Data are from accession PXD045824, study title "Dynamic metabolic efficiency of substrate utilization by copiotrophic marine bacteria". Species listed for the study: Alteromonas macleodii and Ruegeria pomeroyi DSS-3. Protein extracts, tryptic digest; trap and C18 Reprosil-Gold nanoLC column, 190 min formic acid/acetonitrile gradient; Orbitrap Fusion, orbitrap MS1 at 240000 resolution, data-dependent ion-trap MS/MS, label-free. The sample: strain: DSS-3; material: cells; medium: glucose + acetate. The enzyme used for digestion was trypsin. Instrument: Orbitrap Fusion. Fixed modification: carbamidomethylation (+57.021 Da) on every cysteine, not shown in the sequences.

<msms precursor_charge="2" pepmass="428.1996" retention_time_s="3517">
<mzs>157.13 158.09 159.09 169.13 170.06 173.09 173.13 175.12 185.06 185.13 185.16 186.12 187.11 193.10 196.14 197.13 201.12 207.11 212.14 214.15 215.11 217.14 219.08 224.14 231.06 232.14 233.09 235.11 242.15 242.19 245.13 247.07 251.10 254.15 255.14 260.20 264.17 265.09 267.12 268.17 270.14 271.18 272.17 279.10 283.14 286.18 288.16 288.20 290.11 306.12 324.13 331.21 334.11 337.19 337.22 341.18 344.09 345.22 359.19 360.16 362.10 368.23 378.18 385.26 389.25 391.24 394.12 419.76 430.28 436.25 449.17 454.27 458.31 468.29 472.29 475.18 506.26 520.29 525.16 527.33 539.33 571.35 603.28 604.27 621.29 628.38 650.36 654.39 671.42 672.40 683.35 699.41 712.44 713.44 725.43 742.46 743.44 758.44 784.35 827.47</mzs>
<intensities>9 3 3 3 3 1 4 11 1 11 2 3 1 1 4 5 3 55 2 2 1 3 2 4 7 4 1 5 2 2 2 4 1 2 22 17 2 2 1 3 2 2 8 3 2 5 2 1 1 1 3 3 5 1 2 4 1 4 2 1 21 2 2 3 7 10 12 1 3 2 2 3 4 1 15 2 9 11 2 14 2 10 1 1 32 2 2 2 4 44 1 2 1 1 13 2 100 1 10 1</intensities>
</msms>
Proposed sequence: AYDDMLK (0.99)
PTMs: none
Precursor mass error: +0.3 ppm
Protein: Probable cytosol aminopeptidase (pepA, Q5LQN5)
Position in protein: 415-421
Measured neutral mass: 854.385 Da
Assignments: {"207.11": "a2", "235.11": "b2", "242.19": "y2-H2O", "260.20": "y2", "360.16": "DML internal", "362.10": "DDM internal", "391.24": "y3", "394.12": "YDD internal", "475.18": "DDML internal", "506.26": "y4", "525.16": "YDDM internal", "603.28": "y5-H2O", "604.27": "y5-NH3", "621.29": "y5", "784.35": "y6"}
Probable co-eluting peptide: QLIVDGKPVVGR/3 at m/z 427.59, with y1 175.12, y2 232.14, b2 242.15, y3 331.21, y4 430.28, y5 527.33, y7 712.44, y8 827.47